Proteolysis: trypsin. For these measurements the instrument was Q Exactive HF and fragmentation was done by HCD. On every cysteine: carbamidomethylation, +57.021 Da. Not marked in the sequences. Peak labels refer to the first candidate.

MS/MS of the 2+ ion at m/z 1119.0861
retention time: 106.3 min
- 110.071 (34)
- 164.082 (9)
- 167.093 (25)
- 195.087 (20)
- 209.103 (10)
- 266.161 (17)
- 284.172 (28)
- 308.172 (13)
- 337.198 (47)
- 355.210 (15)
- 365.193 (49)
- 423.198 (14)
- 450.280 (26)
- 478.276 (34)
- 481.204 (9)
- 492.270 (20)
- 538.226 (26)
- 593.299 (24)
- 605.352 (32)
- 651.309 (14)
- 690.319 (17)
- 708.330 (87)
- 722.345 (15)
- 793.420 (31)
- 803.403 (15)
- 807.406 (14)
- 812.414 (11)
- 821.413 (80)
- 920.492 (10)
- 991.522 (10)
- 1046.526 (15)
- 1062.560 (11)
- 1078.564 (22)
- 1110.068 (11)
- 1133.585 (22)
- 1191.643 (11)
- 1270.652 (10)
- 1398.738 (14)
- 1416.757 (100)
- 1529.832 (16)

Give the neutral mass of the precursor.
2236.158 Da, where the mass equals 2 times (m/z − 1.00728).

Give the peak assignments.
y2 at 284.172; y3 at 355.210; y4 at 492.270; y5 at 605.352; y7 at 807.406; y8 at 920.492; y9 at 991.522; y10 at 1078.564; y11 at 1191.643; y14 at 1416.757; y15 at 1529.832; b4 at 365.193; b5 at 478.276; b6 at 593.299; b7 at 708.330; b8 at 821.413; b11 at 1046.526; y2-H2O at 266.161; y3-H2O at 337.198; y14-H2O at 1398.738; b7-H2O at 690.319; b8-H2O at 803.403; a5 at 450.280; a8 at 793.420; precursor-H2O²⁺ at 1110.068; internal GH-CO at 167.093; internal GH at 195.087; internal HA at 209.103; internal GHL at 308.172; internal GHLD at 423.198; internal HLDD at 481.204; immonium H at 110.071

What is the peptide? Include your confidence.
AVGHLDDLPGALSALSDLHAHK
Conf.: confident
Other candidates: -

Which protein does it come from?
Hemoglobin subunit alpha (HBA, P01965), residues 69 to 90; it is shared, with other genes numbering 4.

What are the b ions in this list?
b4, b5, b6, b7, b8 and b11.

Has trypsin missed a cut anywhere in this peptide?
It has none.

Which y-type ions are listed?
y2, y3, y4, y5, y7, y8, y9, y10, y11, y14 and y15.